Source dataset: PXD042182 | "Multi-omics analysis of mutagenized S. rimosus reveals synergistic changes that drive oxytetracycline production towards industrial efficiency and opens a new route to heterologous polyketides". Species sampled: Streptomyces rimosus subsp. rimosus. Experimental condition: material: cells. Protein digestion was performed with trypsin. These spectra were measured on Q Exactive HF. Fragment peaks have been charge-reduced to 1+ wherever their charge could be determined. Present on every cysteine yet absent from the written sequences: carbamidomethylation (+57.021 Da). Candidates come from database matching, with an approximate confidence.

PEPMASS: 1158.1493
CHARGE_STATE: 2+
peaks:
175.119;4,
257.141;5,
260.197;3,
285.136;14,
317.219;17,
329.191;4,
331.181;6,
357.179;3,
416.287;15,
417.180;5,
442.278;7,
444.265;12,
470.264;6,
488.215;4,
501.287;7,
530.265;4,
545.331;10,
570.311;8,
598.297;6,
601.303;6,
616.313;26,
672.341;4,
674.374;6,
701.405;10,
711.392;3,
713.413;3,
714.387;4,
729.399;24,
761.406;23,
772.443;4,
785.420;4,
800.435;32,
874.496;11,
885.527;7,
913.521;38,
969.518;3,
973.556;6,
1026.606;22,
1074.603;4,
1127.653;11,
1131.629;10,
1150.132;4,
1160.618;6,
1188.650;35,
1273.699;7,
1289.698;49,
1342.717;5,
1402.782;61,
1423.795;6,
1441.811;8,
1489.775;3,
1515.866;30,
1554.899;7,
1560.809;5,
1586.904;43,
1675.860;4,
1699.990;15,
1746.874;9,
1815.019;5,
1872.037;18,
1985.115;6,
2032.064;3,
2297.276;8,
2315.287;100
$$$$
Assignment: KAMLGDIAILTGGTVISEEVGLK (high, 99%)
Mods: none
Calculated mass: 2314.2818 Da
Mass error: +1.0 ppm
Share of listed intensity explained: 84%
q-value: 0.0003
Organism: Streptomyces rimosus
Measured neutral mass: 2314.284 Da
Order taken from the database: K1-M3, L22-K23
Ion assignments: y2 = 260.20, y3 = 317.22, b3 = 331.18, internal GDIA = 357.18, y4 = 416.29, internal MLGD = 417.18, b4 = 444.27, b5 = 501.29, y5 = 545.33, b6-H2O = 598.30, b6 = 616.31, y6 = 674.37, a7 = 701.41, b7-H2O = 711.39, b7 = 729.40, y7 = 761.41, a8 = 772.44, b8 = 800.44, y8 = 874.50, a9 = 885.53, b9 = 913.52, y9 = 973.56, b10 = 1026.61, y10 = 1074.60, b11 = 1127.65, y11 = 1131.63, y12 = 1188.65, y13 = 1289.70, y14 = 1402.78, b15-H2O = 1423.80, b15 = 1441.81, y15 = 1515.87, b16 = 1554.90, y16 = 1586.90, y17 = 1699.99, y18 = 1815.02, y19 = 1872.04, y20 = 1985.12, precursor = 2315.29